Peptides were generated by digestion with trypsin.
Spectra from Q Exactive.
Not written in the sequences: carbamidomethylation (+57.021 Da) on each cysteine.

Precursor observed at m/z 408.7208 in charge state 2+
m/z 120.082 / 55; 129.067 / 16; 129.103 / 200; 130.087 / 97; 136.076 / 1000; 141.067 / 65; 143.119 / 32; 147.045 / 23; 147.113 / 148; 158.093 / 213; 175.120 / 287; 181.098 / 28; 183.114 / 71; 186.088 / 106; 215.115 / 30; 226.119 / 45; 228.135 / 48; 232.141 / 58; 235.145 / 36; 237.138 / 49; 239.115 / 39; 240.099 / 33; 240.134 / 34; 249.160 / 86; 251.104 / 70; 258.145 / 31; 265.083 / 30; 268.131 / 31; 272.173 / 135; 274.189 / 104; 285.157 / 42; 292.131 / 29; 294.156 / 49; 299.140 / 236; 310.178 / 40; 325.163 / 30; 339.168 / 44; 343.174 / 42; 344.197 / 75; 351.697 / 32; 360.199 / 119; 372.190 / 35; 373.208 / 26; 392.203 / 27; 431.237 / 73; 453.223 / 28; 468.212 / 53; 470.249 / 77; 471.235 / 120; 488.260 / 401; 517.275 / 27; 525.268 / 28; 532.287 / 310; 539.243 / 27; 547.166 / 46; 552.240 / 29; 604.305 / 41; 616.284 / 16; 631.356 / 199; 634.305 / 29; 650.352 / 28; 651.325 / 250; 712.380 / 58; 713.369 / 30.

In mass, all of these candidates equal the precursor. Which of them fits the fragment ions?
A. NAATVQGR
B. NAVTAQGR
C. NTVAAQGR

B - NAVTAQGR.

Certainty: near certain
Matched peaks:
- a2, 158.093
- y1, 175.120
- b2, 186.088
- y2-NH3, 215.115
- y2, 232.141
- b3-NH3, 268.131
- b3, 285.157
- y3-NH3, 343.174
- y7²⁺, 351.697
- y3, 360.199
- y4, 431.237
- y5, 532.287
- y6, 631.356